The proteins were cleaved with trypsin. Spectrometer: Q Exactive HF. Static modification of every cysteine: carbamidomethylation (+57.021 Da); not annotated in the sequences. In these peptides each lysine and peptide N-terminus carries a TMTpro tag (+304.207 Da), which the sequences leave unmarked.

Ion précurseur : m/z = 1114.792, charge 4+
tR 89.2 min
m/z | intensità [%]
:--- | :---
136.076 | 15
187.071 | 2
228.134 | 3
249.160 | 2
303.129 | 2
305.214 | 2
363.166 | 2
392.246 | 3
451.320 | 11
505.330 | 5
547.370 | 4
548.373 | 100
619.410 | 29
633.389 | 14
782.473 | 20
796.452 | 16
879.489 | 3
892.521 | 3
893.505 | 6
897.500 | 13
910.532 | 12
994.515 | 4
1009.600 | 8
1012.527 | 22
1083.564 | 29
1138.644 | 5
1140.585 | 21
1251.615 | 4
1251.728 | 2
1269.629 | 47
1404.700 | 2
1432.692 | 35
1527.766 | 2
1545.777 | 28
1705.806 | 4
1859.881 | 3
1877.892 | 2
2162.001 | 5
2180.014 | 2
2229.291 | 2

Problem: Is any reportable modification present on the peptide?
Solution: Yes, this peptide has oxidation on M25.

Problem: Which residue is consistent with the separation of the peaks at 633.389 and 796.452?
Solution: Between the peaks lies a gap of 163.063, matching tyrosine (Y), for which the residue mass is 163.063.

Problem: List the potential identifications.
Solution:
- SIQYTDAGEYICTASNTIGQDSQSM[Oxidation]YLEVQYAPK	very high

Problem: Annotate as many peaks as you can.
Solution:
y1	451.320
y2	548.373
y3	619.410
y4	782.473
y5	910.532
y6	1009.600
y7	1138.644
y8	1251.728
b1	392.246
b2	505.330
b3	633.389
b4	796.452
b5	897.500
b6	1012.527
b7	1083.564
b8	1140.585
b9	1269.629
b10	1432.692
b11	1545.777
b12	1705.806
b14	1877.892
b17	2180.014
y5-17	893.505
b5-18	879.489
b6-18	994.515
b9-18	1251.615
b11-18	1527.766
b14-18	1859.881
b17-18	2162.001
a10	1404.700
int(DA)	187.071
int(VQ)	228.134
int(SNT)	303.129
int(QYA)	363.166
immonium Y	136.076
cleaved tag	305.214